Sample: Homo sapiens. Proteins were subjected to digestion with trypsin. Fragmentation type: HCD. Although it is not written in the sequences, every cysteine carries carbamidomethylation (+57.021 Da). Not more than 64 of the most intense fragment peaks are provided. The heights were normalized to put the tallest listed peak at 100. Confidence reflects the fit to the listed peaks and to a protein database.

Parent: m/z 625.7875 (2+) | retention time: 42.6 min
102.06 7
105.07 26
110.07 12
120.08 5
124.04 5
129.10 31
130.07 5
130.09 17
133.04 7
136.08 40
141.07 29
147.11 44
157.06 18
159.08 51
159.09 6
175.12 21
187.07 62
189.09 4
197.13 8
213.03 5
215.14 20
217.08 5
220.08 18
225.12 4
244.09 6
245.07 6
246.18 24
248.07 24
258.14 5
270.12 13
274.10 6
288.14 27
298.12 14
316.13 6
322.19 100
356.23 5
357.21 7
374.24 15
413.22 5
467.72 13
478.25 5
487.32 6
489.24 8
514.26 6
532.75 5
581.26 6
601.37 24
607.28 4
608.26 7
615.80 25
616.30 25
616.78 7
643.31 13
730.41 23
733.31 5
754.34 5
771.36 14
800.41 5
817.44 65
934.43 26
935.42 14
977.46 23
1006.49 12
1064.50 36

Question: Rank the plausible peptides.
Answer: GESCSENLQVK 0.99

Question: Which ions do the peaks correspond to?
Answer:
- immonium E, 102.06
- y1-H2O, 129.10
- y1-NH3, 130.09
- immonium C(cam), 133.04
- y1, 147.11
- a2, 159.08
- b2, 187.07
- y2, 246.18
- b3, 274.10
- y3-H2O, 356.23
- y3-NH3, 357.21
- y3, 374.24
- y4, 487.32
- y8++, 489.24
- y9++, 532.75
- y5, 601.37
- precursor-H2O++, 616.78
- y6, 730.41
- y7-NH3, 800.41
- y7, 817.44
- y8, 977.46
- y9, 1064.50

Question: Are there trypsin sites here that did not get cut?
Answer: None were missed.

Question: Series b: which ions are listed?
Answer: b2 and b3.

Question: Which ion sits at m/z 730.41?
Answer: At m/z 730.41: y6, corresponding to the last 6 residues (ENLQVK), charge 1+.